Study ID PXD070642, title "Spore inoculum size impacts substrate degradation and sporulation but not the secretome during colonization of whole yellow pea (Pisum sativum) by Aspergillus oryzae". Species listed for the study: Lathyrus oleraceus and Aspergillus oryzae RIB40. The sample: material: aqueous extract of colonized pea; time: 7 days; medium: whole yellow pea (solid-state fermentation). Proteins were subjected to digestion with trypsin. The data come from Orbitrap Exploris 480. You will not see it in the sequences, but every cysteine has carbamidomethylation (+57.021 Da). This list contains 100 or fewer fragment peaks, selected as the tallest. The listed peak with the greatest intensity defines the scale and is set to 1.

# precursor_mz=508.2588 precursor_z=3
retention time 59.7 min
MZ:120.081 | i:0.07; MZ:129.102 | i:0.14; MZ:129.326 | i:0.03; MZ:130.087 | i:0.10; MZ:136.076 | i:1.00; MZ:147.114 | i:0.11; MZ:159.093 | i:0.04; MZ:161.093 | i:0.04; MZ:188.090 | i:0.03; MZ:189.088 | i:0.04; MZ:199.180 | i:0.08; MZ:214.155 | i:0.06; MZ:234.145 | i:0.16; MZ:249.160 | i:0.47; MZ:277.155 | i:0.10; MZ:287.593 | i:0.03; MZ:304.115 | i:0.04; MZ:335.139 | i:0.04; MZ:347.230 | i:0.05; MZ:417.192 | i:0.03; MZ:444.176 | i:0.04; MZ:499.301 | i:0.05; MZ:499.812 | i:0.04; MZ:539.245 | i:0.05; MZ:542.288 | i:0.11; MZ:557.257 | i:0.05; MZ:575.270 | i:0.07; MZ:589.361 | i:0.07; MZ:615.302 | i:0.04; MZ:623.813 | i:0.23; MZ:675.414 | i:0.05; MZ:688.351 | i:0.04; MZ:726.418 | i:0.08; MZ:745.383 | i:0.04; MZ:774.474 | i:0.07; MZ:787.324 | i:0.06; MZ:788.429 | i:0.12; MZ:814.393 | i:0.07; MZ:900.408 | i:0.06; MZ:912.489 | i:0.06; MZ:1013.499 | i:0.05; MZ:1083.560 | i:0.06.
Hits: {"YLYGNWHEILSK": "99%"}
Calculated mass: 1521.7616 Da; Precursor error: -4.6 ppm; Cleavages seen: 8 of 11; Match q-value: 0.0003; Taxon: Aspergillus oryzae; Residues the ladder does not order: Y1-L2, G4-N5, E8-I9
Peak assignments: 129.102 [y(1)-H2O+]; 130.087 [y(1)-NH3+]; 136.076 [imm(Y)]; 147.114 [y(1)+]; 159.093 [imm(W)]; 234.145 [y(2)+]; 249.160 [a(2)+]; 277.155 [b(2)+]; 347.230 [y(3)+]; 542.288 [y(9)++]; 589.361 [y(5)+]; 615.302 [y(10)-NH3++]; 623.813 [y(10)++]; 726.418 [y(6)+]; 912.489 [y(7)+]; 1083.560 [y(9)+]